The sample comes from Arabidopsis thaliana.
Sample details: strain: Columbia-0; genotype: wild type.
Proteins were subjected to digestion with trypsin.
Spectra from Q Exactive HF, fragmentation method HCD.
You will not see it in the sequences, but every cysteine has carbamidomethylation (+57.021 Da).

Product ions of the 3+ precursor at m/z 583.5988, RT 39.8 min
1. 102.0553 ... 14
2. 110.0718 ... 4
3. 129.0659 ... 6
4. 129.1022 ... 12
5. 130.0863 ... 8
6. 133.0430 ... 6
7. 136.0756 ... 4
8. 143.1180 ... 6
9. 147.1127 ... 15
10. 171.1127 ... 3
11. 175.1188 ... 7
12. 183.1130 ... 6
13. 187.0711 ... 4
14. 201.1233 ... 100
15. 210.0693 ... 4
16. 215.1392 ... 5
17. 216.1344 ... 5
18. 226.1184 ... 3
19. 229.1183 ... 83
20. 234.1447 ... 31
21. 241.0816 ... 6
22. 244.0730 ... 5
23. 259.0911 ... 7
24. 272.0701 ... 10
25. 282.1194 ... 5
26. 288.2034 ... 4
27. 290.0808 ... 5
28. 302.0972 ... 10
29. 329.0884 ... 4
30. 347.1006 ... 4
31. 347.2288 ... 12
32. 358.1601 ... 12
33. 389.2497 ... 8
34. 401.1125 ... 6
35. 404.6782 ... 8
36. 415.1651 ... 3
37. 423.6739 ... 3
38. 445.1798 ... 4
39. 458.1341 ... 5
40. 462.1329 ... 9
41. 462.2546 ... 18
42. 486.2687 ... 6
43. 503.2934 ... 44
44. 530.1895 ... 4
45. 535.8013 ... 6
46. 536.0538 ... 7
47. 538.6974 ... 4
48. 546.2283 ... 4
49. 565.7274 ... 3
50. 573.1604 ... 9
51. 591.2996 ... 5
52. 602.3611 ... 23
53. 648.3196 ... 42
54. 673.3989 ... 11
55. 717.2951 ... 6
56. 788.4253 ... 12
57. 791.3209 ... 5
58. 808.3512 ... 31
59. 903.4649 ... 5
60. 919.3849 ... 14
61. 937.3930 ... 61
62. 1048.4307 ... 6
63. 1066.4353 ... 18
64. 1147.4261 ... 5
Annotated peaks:
  102.0553 E immonium
  110.0718 H immonium
  136.0756 Y immonium
  175.1188 y1+
  282.1194 b3+
  288.2034 y2+
  302.0972 internal-DDA
  389.2497 y3+
  423.6739 b8++
  445.1798 b4+
  486.2687 y4-NH3+
  503.2934 y4+
  530.1895 b10-NH3++
  538.6974 b10++
  546.2283 b5+
  602.3611 y5+
  673.3989 y6+
  717.2951 b7+
  788.4253 y7+
  1147.4261 b11+
Leading candidate: GSHYTGNEDDAVNTIR
ID confidence: 99%
Molecular formula: C71H109N23O29 | Calculated mass: 1747.7762 Da | Precursor mass error: -0.9 ppm | Explained intensity: 23% | Backbone bonds with an ion: 12 of 15 | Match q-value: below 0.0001